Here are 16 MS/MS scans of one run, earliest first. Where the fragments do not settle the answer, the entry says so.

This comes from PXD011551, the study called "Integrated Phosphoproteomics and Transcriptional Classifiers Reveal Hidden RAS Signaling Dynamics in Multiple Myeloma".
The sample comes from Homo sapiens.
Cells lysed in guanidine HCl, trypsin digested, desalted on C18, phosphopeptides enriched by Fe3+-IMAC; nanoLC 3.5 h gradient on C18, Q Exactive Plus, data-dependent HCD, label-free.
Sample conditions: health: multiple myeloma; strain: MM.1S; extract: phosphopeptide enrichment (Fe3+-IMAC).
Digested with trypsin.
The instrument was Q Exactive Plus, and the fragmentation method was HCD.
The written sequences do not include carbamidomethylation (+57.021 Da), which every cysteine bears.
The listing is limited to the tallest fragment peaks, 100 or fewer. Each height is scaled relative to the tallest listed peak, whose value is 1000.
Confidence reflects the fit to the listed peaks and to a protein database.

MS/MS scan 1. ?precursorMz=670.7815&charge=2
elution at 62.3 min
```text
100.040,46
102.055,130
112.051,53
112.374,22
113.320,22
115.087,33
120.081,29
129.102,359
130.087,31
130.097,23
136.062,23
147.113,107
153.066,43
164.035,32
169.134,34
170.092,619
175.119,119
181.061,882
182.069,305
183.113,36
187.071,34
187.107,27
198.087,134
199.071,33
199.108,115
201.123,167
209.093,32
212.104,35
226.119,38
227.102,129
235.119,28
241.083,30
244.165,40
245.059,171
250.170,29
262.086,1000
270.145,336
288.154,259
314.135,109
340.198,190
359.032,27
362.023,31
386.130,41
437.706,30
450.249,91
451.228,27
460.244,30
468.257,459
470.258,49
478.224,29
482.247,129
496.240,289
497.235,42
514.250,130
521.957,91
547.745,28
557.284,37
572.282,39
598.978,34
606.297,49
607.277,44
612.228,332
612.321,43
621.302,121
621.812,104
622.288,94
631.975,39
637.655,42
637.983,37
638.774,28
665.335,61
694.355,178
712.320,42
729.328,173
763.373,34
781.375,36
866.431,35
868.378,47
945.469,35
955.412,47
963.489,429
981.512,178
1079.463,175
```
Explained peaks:
y3 386.130
y5 612.228
y7 868.378
y9 1079.463
b2 262.086
b6 729.328
b8 955.412
b8++ 478.224
y2-H3PO4 201.123
y3-H3PO4 288.154
y5-H3PO4 514.250
y9-H3PO4 981.512
b2-CH4SO 198.087
b2-NH3 245.059
b6-CH4SO 665.335
b6-NH3 712.320
internal PES 314.135
internal PNK 340.198
internal PNKQ 468.257
imm. E 102.055
Best match: NM[+15.9949]PNKQPESS[+79.9663]L (confidence 65%) or NM[+15.9949]PNKQPES[+79.9663]SL (confidence 30%)

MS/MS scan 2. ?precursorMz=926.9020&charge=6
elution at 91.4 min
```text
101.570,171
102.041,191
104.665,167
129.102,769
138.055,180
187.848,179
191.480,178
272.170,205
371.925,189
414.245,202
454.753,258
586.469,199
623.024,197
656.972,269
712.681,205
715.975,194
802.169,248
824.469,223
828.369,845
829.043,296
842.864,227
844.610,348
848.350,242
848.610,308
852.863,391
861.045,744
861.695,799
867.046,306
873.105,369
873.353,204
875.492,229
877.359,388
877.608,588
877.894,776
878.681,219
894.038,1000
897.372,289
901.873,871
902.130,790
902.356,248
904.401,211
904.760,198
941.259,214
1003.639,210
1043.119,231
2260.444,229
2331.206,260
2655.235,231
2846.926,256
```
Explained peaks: nothing assigned
Best match: unidentified

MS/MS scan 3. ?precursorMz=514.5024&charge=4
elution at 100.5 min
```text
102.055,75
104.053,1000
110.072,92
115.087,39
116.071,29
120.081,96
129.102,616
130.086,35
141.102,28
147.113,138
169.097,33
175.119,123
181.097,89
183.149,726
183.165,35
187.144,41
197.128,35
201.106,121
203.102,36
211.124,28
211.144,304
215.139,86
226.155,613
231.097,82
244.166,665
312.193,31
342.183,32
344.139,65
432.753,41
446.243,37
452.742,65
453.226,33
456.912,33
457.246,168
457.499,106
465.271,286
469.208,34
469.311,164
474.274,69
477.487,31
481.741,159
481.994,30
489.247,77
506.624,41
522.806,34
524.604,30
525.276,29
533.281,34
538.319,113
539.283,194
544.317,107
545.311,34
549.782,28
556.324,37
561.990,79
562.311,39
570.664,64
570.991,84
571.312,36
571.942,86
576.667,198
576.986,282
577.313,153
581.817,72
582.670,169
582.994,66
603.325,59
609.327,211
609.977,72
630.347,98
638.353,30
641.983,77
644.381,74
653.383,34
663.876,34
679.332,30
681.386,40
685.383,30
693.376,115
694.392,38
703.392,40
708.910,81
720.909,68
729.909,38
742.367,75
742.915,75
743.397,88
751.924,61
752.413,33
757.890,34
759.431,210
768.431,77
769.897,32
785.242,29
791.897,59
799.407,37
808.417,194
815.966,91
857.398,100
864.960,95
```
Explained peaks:
y1 147.113
y2 244.166
y4 469.311
y12++ 742.367
y14++ 857.398
y14+++ 571.942
y16+++ 641.983
b3 342.183
y1-H2O 129.102
y1-NH3 130.086
y2-H2O 226.155
y8-H3PO4++ 481.741
y12-H3PO4++ 693.376
y13-H3PO4++ 757.890
y14-H3PO4++ 808.417
y15-H3PO4++ 864.960
a2 201.106
internal PLT 312.193
imm. E 102.055
imm. M 104.053
Best match: MPLTEPLRGRS[+79.9663]TS[+79.9663]PKPK (confidence 50%) or MPLTEPLRGRST[+79.9663]S[+79.9663]PKPK (confidence 40%) or MPLTEPLRGRS[+79.9663]T[+79.9663]SPKPK (confidence 5%)

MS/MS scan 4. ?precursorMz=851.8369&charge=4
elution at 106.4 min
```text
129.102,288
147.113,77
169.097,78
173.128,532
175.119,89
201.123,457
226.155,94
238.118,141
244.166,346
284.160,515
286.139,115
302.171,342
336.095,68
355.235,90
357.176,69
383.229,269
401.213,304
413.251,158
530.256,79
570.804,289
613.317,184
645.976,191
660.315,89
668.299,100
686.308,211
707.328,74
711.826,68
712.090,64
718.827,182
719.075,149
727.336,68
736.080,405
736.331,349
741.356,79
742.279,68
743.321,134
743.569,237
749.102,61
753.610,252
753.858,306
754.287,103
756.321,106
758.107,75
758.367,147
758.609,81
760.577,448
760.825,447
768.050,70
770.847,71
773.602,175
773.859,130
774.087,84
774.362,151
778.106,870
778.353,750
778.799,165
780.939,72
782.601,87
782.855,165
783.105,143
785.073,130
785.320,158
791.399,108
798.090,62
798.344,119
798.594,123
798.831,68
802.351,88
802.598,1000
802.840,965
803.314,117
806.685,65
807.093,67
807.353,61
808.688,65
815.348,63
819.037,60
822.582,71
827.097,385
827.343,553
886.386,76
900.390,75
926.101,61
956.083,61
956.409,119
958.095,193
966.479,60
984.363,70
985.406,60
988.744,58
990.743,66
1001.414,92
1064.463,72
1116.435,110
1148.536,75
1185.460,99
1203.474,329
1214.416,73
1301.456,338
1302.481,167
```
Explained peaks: nothing assigned
Best match: unknown

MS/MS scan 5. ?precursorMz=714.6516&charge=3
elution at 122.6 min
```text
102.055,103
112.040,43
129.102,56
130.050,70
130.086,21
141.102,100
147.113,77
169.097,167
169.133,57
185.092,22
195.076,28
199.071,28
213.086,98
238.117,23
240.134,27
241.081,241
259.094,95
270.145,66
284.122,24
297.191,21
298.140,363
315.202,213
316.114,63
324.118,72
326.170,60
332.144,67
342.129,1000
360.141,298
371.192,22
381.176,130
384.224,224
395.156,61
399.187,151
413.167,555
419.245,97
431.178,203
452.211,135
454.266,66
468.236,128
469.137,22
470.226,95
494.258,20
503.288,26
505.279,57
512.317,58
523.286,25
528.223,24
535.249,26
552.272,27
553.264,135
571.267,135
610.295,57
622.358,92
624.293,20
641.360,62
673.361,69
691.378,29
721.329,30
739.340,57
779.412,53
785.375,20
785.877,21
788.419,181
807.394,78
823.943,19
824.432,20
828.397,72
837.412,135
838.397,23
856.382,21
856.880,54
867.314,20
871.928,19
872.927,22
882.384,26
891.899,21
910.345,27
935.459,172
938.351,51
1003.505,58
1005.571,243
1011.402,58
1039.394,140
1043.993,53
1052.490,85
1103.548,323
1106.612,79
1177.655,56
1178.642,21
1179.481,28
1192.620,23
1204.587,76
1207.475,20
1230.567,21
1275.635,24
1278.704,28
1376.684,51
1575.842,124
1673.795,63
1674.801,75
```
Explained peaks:
y1 147.113
y3 315.202
y5 610.295
y6 739.340
y7 838.397
y8 935.459
y8++ 468.236
y10 1103.548
y10++ 552.272
y11 1204.587
y12 1275.635
y13 1376.684
y16 1673.795
y16++ 837.412
y17++ 872.927
b4 469.137
b8 867.314
b9 938.351
b10 1039.394
b12 1207.475
y1-H2O 129.102
y1-NH3 130.086
y3-H2O 297.191
y4-H3PO4 384.224
y5-H3PO4 512.317
y6-H3PO4 641.360
y6-H2O 721.329
y8-H3PO4++ 419.245
y10-H3PO4 1005.571
y10-H3PO4++ 503.288
y11-H3PO4 1106.612
y12-H3PO4 1177.655
y13-H3PO4 1278.704
y16-H3PO4 1575.842
y16-H3PO4++ 788.419
y16-H2O++ 828.397
y17-H3PO4++ 823.943
b2-H3PO4 199.071
a10 1011.402
internal APA 240.134
internal TAP 270.145
internal PAE 298.140
internal PVE 326.170
internal TATP 371.192
internal ETAP 399.187
internal PVEK 454.266
internal PAETA 470.226
internal PAPVE 494.258
internal PAETAT 571.267
internal PAPVEK 622.358
imm. E 102.055
y16 13C 1674.801
Best match: S[+79.9663]ETAPAETATPAPVEKS[+79.9663]PAK (confidence 90%) or SET[+79.9663]APAETATPAPVEKS[+79.9663]PAK (confidence 5%)
Modifications: phosphorylation on S1 and phosphorylation on S17
Calculated monoisotopic mass: 2140.9331 Da
Backbone bonds with an ion: 12 of 19
Order taken from the database: S1-T3, P5-E7, P11-A12, K16-S17, P18-A19

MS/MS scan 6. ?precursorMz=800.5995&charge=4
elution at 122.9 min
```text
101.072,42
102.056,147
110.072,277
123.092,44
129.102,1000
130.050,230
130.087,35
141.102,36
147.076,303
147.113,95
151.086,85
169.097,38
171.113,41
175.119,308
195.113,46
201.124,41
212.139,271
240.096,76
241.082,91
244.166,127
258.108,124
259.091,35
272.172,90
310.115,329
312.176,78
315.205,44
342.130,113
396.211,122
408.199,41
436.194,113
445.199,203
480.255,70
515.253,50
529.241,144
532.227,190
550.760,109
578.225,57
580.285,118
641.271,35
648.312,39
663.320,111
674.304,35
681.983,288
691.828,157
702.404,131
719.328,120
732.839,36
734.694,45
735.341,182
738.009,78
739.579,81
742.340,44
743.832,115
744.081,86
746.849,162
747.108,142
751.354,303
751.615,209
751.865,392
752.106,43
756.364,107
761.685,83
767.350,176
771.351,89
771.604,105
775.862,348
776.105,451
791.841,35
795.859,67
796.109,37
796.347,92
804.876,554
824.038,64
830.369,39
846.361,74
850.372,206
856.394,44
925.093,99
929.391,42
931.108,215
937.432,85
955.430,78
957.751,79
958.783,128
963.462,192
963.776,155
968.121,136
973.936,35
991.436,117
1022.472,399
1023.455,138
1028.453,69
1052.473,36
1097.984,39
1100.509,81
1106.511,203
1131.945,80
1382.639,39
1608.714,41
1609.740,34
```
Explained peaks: nothing assigned
Best match: unidentified

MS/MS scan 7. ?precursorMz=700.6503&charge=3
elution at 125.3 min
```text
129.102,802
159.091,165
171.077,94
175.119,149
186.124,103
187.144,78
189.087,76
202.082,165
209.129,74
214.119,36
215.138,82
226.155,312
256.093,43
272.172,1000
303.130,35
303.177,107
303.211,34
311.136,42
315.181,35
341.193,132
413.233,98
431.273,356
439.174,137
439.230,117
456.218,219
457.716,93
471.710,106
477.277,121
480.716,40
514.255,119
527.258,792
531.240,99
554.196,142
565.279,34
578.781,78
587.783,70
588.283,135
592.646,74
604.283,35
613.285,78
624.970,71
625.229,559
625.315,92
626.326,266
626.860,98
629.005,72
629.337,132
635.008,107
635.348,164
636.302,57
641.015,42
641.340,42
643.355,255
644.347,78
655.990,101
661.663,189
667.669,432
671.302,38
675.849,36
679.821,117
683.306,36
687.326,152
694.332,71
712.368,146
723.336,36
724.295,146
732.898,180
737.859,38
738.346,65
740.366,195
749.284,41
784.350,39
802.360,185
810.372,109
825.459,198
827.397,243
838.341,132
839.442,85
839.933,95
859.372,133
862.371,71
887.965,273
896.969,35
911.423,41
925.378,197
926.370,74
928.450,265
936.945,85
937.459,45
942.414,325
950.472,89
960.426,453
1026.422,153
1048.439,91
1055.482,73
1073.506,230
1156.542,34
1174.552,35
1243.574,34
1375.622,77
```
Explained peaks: nothing assigned
Best match: none found

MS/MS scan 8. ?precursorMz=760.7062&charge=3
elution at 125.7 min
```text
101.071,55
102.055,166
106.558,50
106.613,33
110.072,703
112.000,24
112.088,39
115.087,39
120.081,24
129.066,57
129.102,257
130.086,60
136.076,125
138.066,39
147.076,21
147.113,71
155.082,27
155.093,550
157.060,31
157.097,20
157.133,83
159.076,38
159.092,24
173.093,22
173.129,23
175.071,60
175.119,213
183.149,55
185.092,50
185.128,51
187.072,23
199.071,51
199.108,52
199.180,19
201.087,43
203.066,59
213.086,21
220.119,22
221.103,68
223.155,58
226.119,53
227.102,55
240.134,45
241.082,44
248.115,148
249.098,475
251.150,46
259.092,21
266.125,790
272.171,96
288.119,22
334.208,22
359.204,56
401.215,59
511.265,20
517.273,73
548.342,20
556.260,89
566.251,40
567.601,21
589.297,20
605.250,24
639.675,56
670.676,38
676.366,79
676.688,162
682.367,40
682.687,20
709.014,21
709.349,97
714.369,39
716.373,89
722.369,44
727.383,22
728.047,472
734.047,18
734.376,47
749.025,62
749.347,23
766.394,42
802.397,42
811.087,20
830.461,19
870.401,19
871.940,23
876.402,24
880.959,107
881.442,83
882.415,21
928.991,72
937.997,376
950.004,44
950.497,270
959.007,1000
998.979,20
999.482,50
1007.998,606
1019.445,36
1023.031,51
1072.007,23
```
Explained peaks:
y1 175.119
y3 401.215
y13++ 802.397
y16++ 1007.998
b2 266.125
y16-H3PO4++ 959.007
y16-NH3++ 999.482
y17-H3PO4++ 1023.031
b2-H2O 248.115
b2-NH3 249.098
precursor-H3PO4+++ 728.047
internal SP-CO 157.097
internal SP 185.092
internal PE-CO 199.108
internal QP 226.119
internal PE 227.102
imm. Q 101.071
imm. E 102.055
imm. H 110.072
imm. R-NH3 112.088
imm. W 159.092
Best match: HQPWQSPERPLSRLS[+79.9663]PER (confidence 75%) or HQPWQS[+79.9663]PERPLSRLSPER (confidence 10%) or HQPWQSPERPLS[+79.9663]RLSPER (confidence 5%)

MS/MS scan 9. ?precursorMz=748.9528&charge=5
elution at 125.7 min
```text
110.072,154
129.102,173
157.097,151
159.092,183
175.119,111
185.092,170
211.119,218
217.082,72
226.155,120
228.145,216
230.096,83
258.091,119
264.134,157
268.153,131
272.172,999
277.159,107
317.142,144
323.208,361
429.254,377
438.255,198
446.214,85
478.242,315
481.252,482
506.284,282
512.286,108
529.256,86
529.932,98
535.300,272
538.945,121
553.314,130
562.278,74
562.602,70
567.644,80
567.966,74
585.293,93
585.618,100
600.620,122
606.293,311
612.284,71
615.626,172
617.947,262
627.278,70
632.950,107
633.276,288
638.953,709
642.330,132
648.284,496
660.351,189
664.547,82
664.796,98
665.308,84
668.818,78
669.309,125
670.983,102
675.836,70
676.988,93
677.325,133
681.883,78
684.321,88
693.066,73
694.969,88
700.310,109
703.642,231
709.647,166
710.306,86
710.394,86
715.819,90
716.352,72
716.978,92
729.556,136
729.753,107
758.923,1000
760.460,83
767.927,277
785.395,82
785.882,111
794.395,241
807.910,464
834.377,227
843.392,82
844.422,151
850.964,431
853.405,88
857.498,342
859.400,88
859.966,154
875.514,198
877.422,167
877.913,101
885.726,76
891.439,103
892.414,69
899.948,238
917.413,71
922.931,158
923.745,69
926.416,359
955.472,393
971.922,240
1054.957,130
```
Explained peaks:
y1 175.119
y2 272.172
y5 633.276
y5++ 317.142
y8 955.472
y8++ 478.242
y15++ 807.910
y15+++ 538.945
y17++ 899.948
b2 228.145
b12++ 715.819
b17++ 971.922
b17+++ 648.284
b19+++ 709.647
y5-H3PO4 535.300
y5-H3PO4++ 268.153
y8-H3PO4 857.498
y8-H3PO4++ 429.254
y13-H3PO4++ 681.883
y14-H3PO4++ 710.394
y15-H3PO4++ 758.923
y17-H3PO4++ 850.964
y17-NH3++ 891.439
b2-NH3 211.119
b5-H3PO4 481.252
b15-H3PO4++ 794.395
b15-H2O++ 834.377
b17-H3PO4++ 922.931
b19-H2O++ 1054.957
internal PS-CO 157.097
internal PS 185.092
internal PK 226.155
internal PC-CO 230.096
internal PC 258.091
internal PPK 323.208
internal PGPGH 446.214
imm. H 110.072
imm. W 159.092
Best match: ARPSS[+79.9663]PSTSWHRPASPCPSPGPGHTLPPKPPS[+79.9663]PR (confidence 60%) or ARPS[+79.9663]SPSTSWHRPASPCPSPGPGHTLPPKPPS[+79.9663]PR (confidence 15%) or ARPSSPSTSWHRPAS[+79.9663]PCPSPGPGHTLPPKPPS[+79.9663]PR (confidence 10%) or something else (confidence 15%)

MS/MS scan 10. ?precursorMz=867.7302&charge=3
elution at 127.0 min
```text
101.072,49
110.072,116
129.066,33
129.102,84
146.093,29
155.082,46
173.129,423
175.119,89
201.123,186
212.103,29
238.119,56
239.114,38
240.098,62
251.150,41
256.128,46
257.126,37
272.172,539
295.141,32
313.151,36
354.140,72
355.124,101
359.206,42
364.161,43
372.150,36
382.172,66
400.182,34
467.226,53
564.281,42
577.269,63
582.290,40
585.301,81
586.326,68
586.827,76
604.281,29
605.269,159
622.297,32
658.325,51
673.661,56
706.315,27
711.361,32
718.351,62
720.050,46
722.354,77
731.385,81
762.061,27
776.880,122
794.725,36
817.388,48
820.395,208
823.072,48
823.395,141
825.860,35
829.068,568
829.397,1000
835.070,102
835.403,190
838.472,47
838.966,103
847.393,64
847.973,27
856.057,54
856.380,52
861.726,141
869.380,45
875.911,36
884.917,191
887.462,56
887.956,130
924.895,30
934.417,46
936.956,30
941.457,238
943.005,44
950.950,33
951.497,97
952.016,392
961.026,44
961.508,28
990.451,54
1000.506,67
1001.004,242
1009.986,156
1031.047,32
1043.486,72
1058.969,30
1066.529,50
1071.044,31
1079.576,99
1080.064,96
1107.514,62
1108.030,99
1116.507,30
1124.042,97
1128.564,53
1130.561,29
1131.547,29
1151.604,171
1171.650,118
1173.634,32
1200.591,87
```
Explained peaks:
y1 175.119
y2 272.172
y3 359.206
y5 585.301
y13++ 825.860
y14++ 869.380
y16++ 990.451
y17++ 1058.969
b2 257.126
b3 372.150
b5 622.297
y7-H3PO4 817.388
y9-H3PO4 1043.486
y13-H3PO4++ 776.880
y14-H3PO4++ 820.395
y15-H3PO4++ 884.917
y15-H2O++ 924.895
y16-H3PO4++ 941.457
y17-H3PO4++ 1009.986
y18-H3PO4++ 1066.529
y19-H3PO4++ 1124.042
b2-H2O 239.114
b2-NH3 240.098
b3-H2O 354.140
b3-NH3 355.124
b4-H2O 467.226
b5-H2O 604.281
b5-NH3 605.269
b6-NH3 718.351
b7-NH3 847.393
b8-NH3 934.417
b11-NH3++ 658.325
b12-NH3++ 722.354
b14-NH3++ 835.403
b19-H3PO4++ 1116.507
a1 101.072
precursor-H3PO4+++ 835.070
precursor-H2O+++ 861.726
internal SPQ-H2O 295.141
internal SPQ 313.151
imm. H 110.072
Best match: QQDLHLESPQRQPEYS[+79.9663]PESPR (confidence 98%)
Modifications: phosphorylation on S16
Calculated monoisotopic mass: 2600.1657 Da
Backbone bonds with an ion: 10 of 20
Order taken from the database: L6-E7, P9-S16, P17-E18

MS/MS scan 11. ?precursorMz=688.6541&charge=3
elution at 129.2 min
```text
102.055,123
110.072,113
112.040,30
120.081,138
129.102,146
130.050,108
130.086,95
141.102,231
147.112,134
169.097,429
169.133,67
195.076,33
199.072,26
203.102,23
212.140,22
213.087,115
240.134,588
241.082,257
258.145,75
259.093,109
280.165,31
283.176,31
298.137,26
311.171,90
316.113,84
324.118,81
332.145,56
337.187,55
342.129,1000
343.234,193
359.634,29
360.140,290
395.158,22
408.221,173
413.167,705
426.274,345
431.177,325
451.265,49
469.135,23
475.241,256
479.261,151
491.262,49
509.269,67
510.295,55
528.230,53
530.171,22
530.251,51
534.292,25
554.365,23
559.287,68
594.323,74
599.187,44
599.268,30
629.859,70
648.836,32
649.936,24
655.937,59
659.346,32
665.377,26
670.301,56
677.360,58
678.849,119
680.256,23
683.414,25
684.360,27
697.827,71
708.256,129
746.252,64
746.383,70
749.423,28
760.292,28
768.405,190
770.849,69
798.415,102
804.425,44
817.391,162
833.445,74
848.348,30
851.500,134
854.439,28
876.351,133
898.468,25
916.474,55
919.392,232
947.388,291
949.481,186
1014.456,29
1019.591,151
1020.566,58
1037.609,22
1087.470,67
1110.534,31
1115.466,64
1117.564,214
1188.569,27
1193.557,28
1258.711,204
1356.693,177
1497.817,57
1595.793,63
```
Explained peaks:
y1 147.112
y3 343.234
y8 949.481
y8++ 475.241
y10 1117.564
y10++ 559.287
y13 1356.693
y13++ 678.849
y16++ 798.415
b4 469.135
b7 708.256
b9 876.351
b10 947.388
b12 1115.466
b16++ 770.849
y1-H2O 129.102
y1-NH3 130.086
y4-H3PO4 426.274
y5-H3PO4 554.365
y6-H3PO4 683.414
y8-H3PO4 851.500
y10-H3PO4 1019.591
y10-H3PO4++ 510.295
y13-H3PO4 1258.711
y13-H3PO4++ 629.859
y14-H3PO4++ 665.377
y16-H3PO4++ 749.423
b2-H3PO4 199.072
a9 848.348
a10 919.392
internal APA 240.134
internal PAE 298.137
internal APAA 311.171
internal PAAP 337.187
internal PAAPA 408.221
internal PAAPAA 479.261
internal PAPAEK 594.323
imm. E 102.055
Best match: S[+79.9663]ETAPAAPAAPAPAEKT[+79.9663]PVK (confidence 85%) or SET[+79.9663]APAAPAAPAPAEKT[+79.9663]PVK (confidence 15%)
Modifications: phosphorylation on S1 and phosphorylation on T17
Calculated monoisotopic mass: 2062.9378 Da
Backbone bonds with an ion: 8 of 19
Order taken from the database: S1-A4, P5-A7, P8-A9, P11-A12, P13-K16, P18-V19

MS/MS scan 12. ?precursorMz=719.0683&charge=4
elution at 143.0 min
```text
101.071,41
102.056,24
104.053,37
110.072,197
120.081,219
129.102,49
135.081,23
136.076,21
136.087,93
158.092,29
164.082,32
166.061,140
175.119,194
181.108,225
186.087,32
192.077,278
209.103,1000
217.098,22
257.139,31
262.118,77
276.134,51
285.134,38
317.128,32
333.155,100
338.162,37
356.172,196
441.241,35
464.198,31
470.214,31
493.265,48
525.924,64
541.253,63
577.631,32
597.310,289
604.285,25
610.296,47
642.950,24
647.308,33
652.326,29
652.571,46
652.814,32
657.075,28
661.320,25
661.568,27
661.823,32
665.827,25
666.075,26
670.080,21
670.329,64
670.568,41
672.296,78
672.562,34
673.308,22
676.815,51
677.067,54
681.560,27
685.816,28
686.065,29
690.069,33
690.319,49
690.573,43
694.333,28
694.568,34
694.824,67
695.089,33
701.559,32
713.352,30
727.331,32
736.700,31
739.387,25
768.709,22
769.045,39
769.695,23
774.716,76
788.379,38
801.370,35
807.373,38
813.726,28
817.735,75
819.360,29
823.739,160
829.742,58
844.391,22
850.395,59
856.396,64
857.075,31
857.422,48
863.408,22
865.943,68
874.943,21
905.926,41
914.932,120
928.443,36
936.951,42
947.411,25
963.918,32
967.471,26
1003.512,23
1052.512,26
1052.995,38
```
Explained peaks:
y1 175.119
y5 597.310
y13++ 788.379
y13+++ 525.924
y16++ 963.918
y16+++ 642.950
b2 209.103
b3 356.172
b4 470.214
b5 541.253
b6 672.296
b7 819.360
b8 947.411
y1-NH3 158.092
y9-H3PO4 967.471
y13-H3PO4++ 739.387
y16-H3PO4++ 914.932
b3-H2O 338.162
a2 181.108
precursor-H3PO4++++ 694.568
internal NA 186.087
internal HF-CO 257.139
internal FN 262.118
internal FQ 276.134
internal HF 285.134
internal NAM 317.128
internal FNA 333.155
internal FNAM 464.198
imm. Q 101.071
imm. M 104.053
imm. H 110.072
imm. F 120.081
precursor-H3PO4++++ 13C 694.824
Best match: AHFNAMFQPSS[+79.9663]PTRRPGFS[+79.9663]PTSHR (confidence 70%) or AHFNAMFQPS[+79.9663]SPTRRPGFS[+79.9663]PTSHR (confidence 15%) or something else (confidence 15%)

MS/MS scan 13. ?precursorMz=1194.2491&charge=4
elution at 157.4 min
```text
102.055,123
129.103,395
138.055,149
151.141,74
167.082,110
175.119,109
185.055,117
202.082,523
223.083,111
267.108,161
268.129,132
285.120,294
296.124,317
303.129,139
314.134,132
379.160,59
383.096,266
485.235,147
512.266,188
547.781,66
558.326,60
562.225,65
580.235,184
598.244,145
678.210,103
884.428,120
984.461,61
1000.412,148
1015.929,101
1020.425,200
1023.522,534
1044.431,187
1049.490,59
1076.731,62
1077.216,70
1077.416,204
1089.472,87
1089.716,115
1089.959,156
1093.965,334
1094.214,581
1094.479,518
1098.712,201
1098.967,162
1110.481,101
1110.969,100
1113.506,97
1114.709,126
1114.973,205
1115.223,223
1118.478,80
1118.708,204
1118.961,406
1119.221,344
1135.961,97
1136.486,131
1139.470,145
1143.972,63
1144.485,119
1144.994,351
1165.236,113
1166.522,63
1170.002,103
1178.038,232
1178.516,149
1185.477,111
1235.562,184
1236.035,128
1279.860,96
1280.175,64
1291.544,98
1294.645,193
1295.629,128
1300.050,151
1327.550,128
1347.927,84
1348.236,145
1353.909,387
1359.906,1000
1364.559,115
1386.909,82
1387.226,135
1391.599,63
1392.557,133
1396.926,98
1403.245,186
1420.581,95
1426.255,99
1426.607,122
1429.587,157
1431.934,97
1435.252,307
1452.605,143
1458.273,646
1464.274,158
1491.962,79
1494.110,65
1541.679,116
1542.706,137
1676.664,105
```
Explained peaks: nothing assigned
Best match: unidentified

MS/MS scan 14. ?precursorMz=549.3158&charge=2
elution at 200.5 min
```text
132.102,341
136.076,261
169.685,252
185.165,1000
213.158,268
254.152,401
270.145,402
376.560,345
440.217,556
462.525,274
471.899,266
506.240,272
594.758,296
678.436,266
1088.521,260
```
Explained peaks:
y1 132.102
b2 213.158
a2 185.165
internal PGV 254.152
internal PGVDA 440.217
Best match: VLPGVDALSNI (confidence 60%) or something else (confidence 40%)

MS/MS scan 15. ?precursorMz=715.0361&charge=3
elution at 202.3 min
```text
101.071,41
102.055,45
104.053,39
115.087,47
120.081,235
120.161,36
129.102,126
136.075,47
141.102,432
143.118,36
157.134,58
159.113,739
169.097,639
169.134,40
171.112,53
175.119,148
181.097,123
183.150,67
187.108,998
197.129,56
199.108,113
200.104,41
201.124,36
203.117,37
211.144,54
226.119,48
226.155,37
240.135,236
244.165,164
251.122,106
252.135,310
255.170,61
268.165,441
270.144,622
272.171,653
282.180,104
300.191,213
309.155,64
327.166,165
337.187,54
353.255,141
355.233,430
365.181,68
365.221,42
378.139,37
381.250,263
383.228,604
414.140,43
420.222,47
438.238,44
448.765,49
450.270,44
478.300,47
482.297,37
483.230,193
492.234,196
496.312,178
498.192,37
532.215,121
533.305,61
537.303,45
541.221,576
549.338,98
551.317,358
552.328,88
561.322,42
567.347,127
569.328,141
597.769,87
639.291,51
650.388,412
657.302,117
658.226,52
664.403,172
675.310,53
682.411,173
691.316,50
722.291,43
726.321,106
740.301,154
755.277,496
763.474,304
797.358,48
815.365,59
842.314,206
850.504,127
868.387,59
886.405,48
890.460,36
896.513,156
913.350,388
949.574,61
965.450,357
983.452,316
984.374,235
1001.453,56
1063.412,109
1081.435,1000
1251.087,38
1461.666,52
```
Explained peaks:
y2 244.165
y4 498.192
y5 658.226
y6 755.277
y6++ 378.139
y7 842.314
y8 913.350
y9 984.374
y10 1081.435
y10++ 541.221
y11++ 597.769
y14 1461.666
b2 187.108
b3 300.191
b6 569.328
b7 682.411
b9 850.504
b10 949.574
y1-H2O 129.102
y2-H2O 226.155
y6-H3PO4 657.302
y8-H3PO4 815.365
y9-H3PO4 886.405
y10-H3PO4 983.452
y10-H2O 1063.412
y10-H3PO4++ 492.234
y10-H2O++ 532.215
b2-H2O 169.097
b3-H2O 282.180
b6-H2O 551.317
b7-H2O 664.403
a2 159.113
internal AV-CO 143.118
internal AV 171.112
internal PT-H2O 181.097
internal LP-CO 183.150
internal PT 199.108
internal LP 211.144
internal PAA 240.135
internal PTA-H2O 252.135
internal PAV 268.165
internal PTA 270.144
internal PAAS 327.166
internal IPAV 381.250
internal LPTA 383.228
internal PAVLP 478.300
internal PAVLPA 549.338
Best match: SVLPTAIPAVLPAASPCSS[+79.9663]PK (confidence 85%) or SVLPTAIPAVLPAASPCS[+79.9663]SPK (confidence 10%)
Modifications: phosphorylation on S19
Calculated monoisotopic mass: 2142.0796 Da
Backbone bonds with an ion: 14 of 20
Order taken from the database: S1-V2, P4-A6, P8-A9, S18-S19, P20-K21

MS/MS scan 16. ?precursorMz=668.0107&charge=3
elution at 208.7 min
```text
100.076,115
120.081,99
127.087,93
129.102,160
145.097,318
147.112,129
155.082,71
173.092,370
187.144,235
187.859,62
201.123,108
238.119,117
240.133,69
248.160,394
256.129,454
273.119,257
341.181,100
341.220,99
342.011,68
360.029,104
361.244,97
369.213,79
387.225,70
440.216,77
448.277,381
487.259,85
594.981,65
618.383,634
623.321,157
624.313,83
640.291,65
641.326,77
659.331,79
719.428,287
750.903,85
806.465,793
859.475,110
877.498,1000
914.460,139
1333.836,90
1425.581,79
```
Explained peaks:
y1 147.112
y2 248.160
y3 361.244
y4 448.277
y6 618.383
y7 719.428
y8 806.465
y9 877.498
b2 173.092
b4 387.225
b7 659.331
y1-H2O 129.102
b2-H2O 155.082
b3-H2O 256.129
b4-H2O 369.213
b7-H2O 641.326
b10-H3PO4 914.460
a2 145.097
internal LS 201.123
internal SNA 273.119
Best match: ATTLSNAVS[+79.9663]SLASTGLSLTK (confidence 75%) or ATTLSNAVSS[+79.9663]LASTGLSLTK (confidence 20%)